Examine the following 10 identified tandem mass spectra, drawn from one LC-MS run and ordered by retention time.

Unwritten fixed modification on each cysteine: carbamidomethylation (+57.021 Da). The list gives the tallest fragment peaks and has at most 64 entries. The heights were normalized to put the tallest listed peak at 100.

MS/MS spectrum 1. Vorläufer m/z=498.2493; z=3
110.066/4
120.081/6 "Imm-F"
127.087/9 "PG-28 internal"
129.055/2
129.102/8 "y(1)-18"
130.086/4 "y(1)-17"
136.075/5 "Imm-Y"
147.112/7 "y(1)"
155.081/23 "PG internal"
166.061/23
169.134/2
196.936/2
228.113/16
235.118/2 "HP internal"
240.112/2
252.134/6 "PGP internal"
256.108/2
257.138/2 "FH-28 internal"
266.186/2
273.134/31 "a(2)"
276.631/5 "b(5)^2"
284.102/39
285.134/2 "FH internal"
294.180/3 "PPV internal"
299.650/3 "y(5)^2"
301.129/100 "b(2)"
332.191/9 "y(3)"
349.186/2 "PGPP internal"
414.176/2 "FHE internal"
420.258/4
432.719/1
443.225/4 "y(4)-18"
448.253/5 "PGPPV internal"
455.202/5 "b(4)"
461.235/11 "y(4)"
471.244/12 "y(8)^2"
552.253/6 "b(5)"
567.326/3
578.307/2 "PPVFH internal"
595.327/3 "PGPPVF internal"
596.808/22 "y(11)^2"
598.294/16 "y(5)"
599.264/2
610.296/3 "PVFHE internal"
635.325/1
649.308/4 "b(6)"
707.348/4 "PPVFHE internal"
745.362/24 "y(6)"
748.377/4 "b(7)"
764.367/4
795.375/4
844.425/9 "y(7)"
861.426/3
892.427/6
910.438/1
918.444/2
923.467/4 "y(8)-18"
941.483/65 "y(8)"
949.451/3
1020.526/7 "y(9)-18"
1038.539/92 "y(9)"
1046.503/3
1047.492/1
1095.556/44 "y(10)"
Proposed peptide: YHPGPPVFHEGQK [0.99]
Calculated mass: 1491.7259 Da
Precursor error: +0.1 ppm
Protein: Diploid state maintenance protein chpA (SMACR_02818, A0A8S8ZYZ9)
Order not shown by the fragments: Y1-H2, G11-Q12

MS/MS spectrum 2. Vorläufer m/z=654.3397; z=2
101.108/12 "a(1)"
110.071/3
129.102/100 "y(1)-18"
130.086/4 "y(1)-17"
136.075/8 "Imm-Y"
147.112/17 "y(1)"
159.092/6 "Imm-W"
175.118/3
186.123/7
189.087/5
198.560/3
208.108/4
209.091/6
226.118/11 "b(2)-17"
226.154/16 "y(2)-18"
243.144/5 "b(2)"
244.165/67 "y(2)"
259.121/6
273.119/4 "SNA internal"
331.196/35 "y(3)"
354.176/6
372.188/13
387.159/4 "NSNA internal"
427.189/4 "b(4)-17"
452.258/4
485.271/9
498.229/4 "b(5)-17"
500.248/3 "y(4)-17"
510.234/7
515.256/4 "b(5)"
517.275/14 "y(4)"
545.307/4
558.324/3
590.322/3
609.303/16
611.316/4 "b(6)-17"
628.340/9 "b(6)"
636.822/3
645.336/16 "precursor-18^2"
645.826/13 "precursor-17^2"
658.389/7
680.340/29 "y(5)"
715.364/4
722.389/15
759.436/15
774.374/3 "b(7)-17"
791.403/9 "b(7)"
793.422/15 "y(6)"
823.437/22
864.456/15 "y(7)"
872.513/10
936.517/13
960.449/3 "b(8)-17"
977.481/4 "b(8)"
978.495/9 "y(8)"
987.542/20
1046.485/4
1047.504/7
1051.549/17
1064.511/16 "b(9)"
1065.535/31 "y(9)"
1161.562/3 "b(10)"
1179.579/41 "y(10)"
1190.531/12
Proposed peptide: KNSNAIYWSPK [0.99]
Calculated mass: 1306.6670 Da
Precursor error: -1.6 ppm
Protein: Eukaryotic translation initiation factor 3 subunit B (PRT1, A0A8S9A3D2)
Order not shown by the fragments: none
Probable second peptide in the scan: AGKDLTIVTM[Oxidation]SR, 2+, precursor 654.35. Ions: y(1) 175.118, b(4) 372.188, b(5) 485.271, y(4) 510.234, y(5) 609.303, y(6) 722.389, y(7) 823.437, y(8) 936.517, y(9) 1051.549

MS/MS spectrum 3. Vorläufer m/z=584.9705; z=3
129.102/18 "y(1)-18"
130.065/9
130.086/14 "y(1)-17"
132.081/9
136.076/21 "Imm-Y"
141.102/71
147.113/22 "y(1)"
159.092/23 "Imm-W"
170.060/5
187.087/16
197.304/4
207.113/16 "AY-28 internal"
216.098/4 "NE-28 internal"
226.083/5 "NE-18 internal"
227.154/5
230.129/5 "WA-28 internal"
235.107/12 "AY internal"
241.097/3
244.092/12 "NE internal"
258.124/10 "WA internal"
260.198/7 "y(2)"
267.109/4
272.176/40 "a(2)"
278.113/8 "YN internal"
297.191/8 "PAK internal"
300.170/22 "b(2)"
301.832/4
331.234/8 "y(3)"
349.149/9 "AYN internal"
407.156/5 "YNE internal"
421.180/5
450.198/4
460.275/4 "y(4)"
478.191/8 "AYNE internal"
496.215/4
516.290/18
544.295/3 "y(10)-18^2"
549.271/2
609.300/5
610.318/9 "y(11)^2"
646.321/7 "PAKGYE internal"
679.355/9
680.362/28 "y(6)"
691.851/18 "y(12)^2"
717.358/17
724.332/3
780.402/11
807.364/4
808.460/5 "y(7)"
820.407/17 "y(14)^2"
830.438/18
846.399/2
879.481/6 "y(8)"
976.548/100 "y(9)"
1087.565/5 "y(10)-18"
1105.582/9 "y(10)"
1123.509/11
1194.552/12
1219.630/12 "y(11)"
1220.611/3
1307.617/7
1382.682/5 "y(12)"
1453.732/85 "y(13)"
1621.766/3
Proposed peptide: IWAYNEPAKGYEAIK [0.99]
Calculated mass: 1751.8883 Da
Precursor error: +0.8 ppm
Protein: DUF427 domain-containing protein (SMACR_06858, A0A8S8ZPK4)
Order not shown by the fragments: G10-Y11
Probable second peptide in the scan: HETGAIDTFTYGVANR, 3+, precursor 584.62. Ions: b(2) 267.109, b(5) 496.215, y(5) 516.290, b(6) 609.300, y(6) 679.355, y(7) 780.402

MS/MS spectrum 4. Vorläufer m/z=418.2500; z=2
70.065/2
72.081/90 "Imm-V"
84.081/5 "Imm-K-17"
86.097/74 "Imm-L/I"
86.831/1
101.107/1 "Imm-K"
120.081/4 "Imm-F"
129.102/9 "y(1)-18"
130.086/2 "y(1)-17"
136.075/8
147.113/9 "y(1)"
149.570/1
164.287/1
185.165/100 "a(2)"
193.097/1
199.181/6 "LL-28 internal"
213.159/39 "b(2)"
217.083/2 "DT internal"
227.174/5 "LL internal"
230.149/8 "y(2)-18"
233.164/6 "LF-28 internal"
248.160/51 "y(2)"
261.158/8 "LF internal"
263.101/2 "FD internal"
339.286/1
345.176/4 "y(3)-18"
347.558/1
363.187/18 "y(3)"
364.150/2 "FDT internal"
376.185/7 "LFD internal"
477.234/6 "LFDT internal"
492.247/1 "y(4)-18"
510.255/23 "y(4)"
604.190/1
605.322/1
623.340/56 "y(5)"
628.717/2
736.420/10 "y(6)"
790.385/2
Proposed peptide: VLLFDTK [0.99]
Calculated mass: 834.4851 Da
Precursor error: +0.4 ppm
Protein: Glycogen [starch] synthase (SMACR_06646, A0A8S8ZZL8)
Order not shown by the fragments: none

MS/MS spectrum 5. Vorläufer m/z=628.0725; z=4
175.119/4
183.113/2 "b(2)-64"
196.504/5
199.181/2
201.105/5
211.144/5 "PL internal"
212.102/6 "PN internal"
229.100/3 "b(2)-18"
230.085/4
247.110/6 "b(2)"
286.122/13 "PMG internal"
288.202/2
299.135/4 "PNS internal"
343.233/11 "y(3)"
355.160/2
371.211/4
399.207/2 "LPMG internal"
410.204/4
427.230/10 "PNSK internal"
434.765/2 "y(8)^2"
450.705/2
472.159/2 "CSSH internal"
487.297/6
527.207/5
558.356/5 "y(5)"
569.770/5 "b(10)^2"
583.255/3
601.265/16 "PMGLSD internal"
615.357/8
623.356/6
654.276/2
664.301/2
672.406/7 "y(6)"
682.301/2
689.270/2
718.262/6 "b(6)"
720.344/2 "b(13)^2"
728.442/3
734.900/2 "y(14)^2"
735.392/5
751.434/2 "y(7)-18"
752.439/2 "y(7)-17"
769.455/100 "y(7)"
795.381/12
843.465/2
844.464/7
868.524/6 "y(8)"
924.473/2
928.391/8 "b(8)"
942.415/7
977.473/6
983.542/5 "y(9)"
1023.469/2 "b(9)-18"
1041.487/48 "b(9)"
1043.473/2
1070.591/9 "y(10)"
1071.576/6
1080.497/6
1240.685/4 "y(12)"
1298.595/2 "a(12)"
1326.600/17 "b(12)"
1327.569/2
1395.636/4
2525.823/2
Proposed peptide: VM[Oxidation]CSSHPLLPMGLSDVPNSKPVK [0.99]
Calculated mass: 2508.2539 Da
Precursor error: +2.8 ppm
Protein: Casein kinase II subunit beta (SMACR_04262, A0A8S8ZTH6)
Order not shown by the fragments: V1-M2, C3-H6, P7-L8, S19-K20, P21-K23

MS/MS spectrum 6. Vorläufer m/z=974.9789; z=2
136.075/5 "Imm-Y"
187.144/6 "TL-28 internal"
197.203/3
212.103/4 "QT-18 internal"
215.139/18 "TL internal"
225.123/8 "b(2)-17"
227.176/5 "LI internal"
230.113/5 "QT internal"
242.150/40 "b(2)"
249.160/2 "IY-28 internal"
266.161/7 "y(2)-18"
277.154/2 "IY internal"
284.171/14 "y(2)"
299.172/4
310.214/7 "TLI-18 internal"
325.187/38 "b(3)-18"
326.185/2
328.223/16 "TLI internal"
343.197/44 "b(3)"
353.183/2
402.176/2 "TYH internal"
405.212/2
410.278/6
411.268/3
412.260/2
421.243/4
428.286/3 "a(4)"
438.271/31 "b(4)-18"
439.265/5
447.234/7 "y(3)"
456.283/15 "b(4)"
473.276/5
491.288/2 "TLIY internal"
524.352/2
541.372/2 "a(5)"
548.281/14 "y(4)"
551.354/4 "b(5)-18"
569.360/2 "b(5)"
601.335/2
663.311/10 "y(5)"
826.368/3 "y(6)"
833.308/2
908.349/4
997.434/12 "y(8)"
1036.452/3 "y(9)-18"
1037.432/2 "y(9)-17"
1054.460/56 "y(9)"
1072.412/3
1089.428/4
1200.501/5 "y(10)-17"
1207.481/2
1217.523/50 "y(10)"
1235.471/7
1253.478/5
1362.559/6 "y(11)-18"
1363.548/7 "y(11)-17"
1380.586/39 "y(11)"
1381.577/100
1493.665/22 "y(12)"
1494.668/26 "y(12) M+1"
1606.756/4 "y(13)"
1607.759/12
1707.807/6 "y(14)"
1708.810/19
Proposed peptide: LQTLIYYGGNYDTYHK [0.99]
Calculated mass: 1947.9367 Da
Precursor error: +3.4 ppm
Protein: ABC transporter domain-containing protein (SMACR_05099, A0A8S8ZWU8)
Order not shown by the fragments: L1-Q2, G9-N10, H15-K16

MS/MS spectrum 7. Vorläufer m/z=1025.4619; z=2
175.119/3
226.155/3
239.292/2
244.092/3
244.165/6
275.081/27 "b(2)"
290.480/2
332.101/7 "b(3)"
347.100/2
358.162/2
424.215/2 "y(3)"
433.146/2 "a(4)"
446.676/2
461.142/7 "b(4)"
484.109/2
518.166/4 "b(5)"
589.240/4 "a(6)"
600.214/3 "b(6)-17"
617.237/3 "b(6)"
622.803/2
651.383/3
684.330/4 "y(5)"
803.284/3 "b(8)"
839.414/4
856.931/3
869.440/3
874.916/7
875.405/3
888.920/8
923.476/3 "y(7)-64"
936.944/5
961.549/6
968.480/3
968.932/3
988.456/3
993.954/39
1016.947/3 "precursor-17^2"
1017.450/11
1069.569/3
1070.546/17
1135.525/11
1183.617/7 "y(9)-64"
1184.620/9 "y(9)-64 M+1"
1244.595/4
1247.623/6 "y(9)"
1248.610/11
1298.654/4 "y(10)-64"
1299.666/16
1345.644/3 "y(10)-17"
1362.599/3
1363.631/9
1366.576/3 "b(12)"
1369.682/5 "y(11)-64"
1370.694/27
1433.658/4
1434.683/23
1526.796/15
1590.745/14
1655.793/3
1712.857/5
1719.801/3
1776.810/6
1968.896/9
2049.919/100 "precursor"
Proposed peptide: NCGEGVADIFM[Oxidation]RPYNYK [0.90]
Calculated mass: 2048.9084 Da
Precursor error: +0.4 ppm
Protein: Amine oxidase domain-containing protein (SMACR_02507, A0A8S8ZV60)
Order not shown by the fragments: N1-C2, A7-D8, I9-R12, P13-Y14, N15-K17

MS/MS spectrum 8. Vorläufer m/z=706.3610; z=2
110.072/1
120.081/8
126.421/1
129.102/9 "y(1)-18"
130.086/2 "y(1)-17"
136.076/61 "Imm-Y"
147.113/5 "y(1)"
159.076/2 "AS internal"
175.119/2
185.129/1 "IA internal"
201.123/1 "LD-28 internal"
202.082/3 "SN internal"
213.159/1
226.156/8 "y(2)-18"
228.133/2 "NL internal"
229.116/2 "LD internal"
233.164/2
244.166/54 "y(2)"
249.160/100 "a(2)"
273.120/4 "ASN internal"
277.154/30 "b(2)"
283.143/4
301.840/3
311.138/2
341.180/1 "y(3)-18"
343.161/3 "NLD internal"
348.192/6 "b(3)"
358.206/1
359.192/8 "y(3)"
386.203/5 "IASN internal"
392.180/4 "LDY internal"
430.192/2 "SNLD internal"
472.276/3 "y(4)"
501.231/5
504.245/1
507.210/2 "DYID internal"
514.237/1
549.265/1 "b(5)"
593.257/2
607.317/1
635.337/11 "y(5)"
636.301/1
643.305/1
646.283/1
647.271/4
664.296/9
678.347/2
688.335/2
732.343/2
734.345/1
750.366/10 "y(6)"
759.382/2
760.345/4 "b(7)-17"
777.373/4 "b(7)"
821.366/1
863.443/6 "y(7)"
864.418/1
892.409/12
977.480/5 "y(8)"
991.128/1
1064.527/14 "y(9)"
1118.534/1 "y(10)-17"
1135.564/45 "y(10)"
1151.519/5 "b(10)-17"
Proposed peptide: YIASNLDYIDPK [0.99]
Calculated mass: 1410.7031 Da
Precursor error: +3.1 ppm
Protein: Calcineurin-like phosphoesterase domain-containing protein (SMACR_01344, A0A8S8ZXE6)
Order not shown by the fragments: Y1-I2

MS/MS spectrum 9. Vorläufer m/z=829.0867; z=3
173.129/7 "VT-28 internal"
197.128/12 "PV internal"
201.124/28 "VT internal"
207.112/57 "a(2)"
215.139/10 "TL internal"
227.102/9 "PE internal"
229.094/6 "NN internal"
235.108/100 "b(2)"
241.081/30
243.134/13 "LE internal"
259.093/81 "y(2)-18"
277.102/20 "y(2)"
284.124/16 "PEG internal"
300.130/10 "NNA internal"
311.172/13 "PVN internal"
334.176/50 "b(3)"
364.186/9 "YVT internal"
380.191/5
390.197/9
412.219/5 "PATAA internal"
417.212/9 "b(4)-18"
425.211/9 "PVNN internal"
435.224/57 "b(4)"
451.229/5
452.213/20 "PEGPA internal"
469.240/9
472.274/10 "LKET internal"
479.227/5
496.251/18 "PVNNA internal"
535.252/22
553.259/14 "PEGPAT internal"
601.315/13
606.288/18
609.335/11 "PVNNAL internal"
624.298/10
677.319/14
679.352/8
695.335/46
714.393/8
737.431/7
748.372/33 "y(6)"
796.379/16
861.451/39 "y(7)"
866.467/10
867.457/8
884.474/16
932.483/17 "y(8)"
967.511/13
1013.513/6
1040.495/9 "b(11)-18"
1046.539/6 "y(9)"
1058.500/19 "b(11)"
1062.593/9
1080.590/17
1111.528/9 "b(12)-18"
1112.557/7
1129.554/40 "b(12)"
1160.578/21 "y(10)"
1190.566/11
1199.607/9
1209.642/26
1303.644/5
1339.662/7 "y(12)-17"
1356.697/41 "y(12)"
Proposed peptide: AYVTPEGPATAAPVNNALKETLEE [0.99]
Calculated mass: 2484.2384 Da
Precursor error: -0.1 ppm
Protein: Uncharacterized protein (SMACR_05988, A0A8S8ZXA1)
Order not shown by the fragments: A1-Y2, P5-A11, P13-V14, K19-L22

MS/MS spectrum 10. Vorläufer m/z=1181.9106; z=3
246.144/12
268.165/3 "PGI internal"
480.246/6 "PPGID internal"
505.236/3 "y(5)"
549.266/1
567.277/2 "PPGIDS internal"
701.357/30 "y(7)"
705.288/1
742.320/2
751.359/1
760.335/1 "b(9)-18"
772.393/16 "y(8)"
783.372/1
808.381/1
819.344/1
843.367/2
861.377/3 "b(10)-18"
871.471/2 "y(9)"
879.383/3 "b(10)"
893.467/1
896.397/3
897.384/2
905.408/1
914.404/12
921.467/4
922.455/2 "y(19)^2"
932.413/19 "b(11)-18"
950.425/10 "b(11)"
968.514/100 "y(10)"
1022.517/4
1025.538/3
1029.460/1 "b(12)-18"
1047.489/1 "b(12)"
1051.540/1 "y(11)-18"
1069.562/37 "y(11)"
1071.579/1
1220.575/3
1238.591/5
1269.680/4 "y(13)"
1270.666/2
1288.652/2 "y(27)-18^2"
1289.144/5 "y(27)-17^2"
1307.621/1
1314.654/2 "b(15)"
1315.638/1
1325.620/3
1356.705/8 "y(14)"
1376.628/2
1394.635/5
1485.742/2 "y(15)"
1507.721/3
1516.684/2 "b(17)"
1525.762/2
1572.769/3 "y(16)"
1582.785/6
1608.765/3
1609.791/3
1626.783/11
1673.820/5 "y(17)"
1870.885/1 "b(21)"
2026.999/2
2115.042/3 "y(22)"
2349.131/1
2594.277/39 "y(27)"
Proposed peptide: GGIGSSTSMTAPPGIDSPSGITSESSLTPVAPVSGDAR [0.90]
Calculated mass: 3542.7046 Da
Precursor error: +1.5 ppm
Protein: Conidiation-specific expression protein (SMACR_04887, A0A8S8ZHG7)
Order not shown by the fragments: G1-T10, P13-I15, P18-S19, G20-I21, S26-L27, P32-V33, S34-R38

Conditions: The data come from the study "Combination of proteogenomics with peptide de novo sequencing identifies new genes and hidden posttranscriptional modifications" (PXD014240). Organism: Sordaria macrospora. Sample conditions: strain: R19027 (wild type); genotype: wild type; genome: PRJNA391581; material: mycelium; time: 7 days; medium: BMM liquid medium; method: trypsin digestion, pH 8. Protein digestion was performed with trypsin.